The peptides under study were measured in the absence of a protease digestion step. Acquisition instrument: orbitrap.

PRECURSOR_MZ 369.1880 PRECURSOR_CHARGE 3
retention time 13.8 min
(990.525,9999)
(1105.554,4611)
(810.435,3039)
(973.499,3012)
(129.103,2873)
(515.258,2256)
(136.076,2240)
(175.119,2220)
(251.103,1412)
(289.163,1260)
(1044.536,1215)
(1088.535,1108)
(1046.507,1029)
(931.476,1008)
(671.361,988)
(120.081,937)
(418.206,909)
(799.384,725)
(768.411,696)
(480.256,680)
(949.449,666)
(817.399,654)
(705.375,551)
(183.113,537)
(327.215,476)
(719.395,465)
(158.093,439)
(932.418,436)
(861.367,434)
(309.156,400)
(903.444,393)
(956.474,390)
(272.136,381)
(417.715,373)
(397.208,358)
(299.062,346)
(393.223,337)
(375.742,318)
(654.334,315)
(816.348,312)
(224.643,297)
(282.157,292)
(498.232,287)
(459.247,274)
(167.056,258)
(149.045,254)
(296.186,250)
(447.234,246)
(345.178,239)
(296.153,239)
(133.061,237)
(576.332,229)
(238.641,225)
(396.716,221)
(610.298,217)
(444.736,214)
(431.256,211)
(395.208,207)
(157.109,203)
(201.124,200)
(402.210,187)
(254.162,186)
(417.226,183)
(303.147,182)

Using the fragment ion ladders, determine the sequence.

At charge 3+, a precursor m/z of 369.1880 gives a neutral mass of 1104.542 Da.

y ions: C-terminus first, starting mass water plus a proton (19.018):
y1 175.119: +156.101 = R
y2 289.163: +114.044 = N
y3 418.206: +129.043 = E
y4 515.258: +97.052 = P
y5 671.361: +156.103 = R
y7 990.525: +319.164 = a gap that could be R + Y
Remaining mass between the last y ion and MH+: 115.02 = D

What the steps support is D<319.164>RPENR; they leave the rest open.

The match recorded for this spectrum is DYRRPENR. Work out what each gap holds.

319.164: YR, 319.164 by calculation
The whole peptide comes to 1104.542 Da, against 1104.542 measured.

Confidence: very high
Peak labels: 136.076 imm. Y, 157.109 y1-H2O, 158.093 y1-NH3, 175.119 y1, 251.103 a2, 254.162 internal RP, 272.136 y2-NH3, 289.163 y2, 296.153 b4++, 418.206 y3, 498.232 y4-NH3, 515.258 y4, 654.334 y5-NH3, 671.361 y5, 799.384 b6-H2O, 810.435 y6-NH3, 817.399 b6, 973.499 y7-NH3, 990.525 y7, 1105.554 precursor